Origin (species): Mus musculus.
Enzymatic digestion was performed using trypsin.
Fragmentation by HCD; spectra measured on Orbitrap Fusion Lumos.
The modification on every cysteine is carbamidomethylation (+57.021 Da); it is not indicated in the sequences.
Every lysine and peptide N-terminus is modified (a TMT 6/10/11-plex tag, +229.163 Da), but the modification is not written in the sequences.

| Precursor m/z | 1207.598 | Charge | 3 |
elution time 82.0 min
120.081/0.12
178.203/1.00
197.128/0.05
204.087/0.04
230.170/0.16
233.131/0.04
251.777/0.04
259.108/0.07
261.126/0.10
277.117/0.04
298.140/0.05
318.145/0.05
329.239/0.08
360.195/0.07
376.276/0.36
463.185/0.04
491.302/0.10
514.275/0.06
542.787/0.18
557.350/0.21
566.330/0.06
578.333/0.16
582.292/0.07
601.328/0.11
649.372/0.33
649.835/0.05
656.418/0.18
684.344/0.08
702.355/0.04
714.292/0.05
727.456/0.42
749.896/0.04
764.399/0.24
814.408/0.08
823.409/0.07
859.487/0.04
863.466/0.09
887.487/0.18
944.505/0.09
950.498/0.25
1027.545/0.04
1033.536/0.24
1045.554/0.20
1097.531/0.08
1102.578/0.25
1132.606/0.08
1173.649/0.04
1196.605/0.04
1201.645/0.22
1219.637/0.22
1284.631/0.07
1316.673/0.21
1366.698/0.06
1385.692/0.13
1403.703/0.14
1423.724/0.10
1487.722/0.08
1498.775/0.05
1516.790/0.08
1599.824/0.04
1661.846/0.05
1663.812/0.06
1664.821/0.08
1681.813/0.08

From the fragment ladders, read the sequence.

A precursor at m/z 1207.598 with charge 3+ means a neutral mass of 3619.772 Da.

From a start of water plus a proton (19.018), the y ions read from the C-terminal end:
y1 376.276: +357.258 = K(+229.16)
y2 491.302: +115.026 = D
y3 578.333: +87.031 = S
y4 649.372: +71.039 = A
y5 764.399: +115.027 = D
y6 863.466: +99.067 = V
y7 950.498: +87.032 = S
y8 1097.531: +147.033 = M(+15.99)
y9 1196.605: +99.074 = V
y? 1487.722: +291.117 = possibly Q + Y
Last y ion to MH+: 2133.06 = residues not identified by this step

b ladder, starting at 1.007 for a proton, read from the N-terminus:
b1 329.239: +328.232 = V with the terminal +229.16
b3 557.350: +228.111 = possibly D + L/I, or E + V, or M + P
b4 656.418: +99.068 = V
b5 727.456: +71.038 = A
b6 887.487: +160.031 = C(+57.02)
b7 944.505: +57.018 = G
b8 1045.554: +101.049 = T
b9 1102.578: +57.024 = G
b10 1201.645: +99.067 = V
b11 1316.673: +115.028 = D
b12 1403.703: +87.030 = S
b13 1516.790: +113.087 = L/I
b14 1663.812: +147.022 = M(+15.99)

Between the cleavages of b 1663.812 and y 1487.722, by the precursor mass: 470.25 = residues not identified by this step

These steps get as far as V[228.111 Da]VACGTGVDSLM[+15.9949][470.25 Da][291.117 Da]VM[+15.9949]SVDASDK, leaving the gaps open. Leu and Ile weigh the same, so both are written L.

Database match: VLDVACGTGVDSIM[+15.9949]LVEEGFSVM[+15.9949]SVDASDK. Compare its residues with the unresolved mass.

The gap of 228.111 is LD, calculated 228.111.
The gap of 470.25 is LVEE, calculated 470.238.
The gap of 291.117 is GFS, calculated 291.122.
Total: 3619.771 Da calculated, 3619.772 Da from the precursor.

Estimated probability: 99%
Matched peaks: 376.28 [y(1)], 491.30 [y(2)], 578.33 [y(3)], 649.37 [y(4)], 764.40 [y(5)], 863.47 [y(6)], 950.50 [y(7)], 1097.53 [y(8)], 1196.61 [y(9)], 1487.72 [y(12)], 329.24 [b(1)], 557.35 [b(3)], 656.42 [b(4)], 727.46 [b(5)], 887.49 [b(6)], 944.51 [b(7)], 1045.55 [b(8)], 1102.58 [b(9)], 1201.65 [b(10)], 1316.67 [b(11)], 1403.70 [b(12)], 1516.79 [b(13)], 1663.81 [b(14)], 1033.54 [y(8)-CH4SO], 1132.61 [y(9)-CH4SO], 1219.64 [y(10)-CH4SO], 1366.70 [y(11)-CH4SO], 1423.72 [y(12)-CH4SO], 1681.81 [y(14)-CH4SO], 1027.55 [b(8)-H2O], 1385.69 [b(12)-H2O], 1498.78 [b(13)-H2O], 1599.82 [b(14)-CH4SO], 859.49 [a(6)], 1173.65 [a(10)], 233.13 [IM[+15.9949]-CO internal], 261.13 [IM[+15.9949] internal], 360.20 [M[+15.9949]LV internal], 463.19 [DSIM[+15.9949] internal], 120.08 [Imm-F], 230.17 [cleaved tag], 1664.82 [b(14) iso1]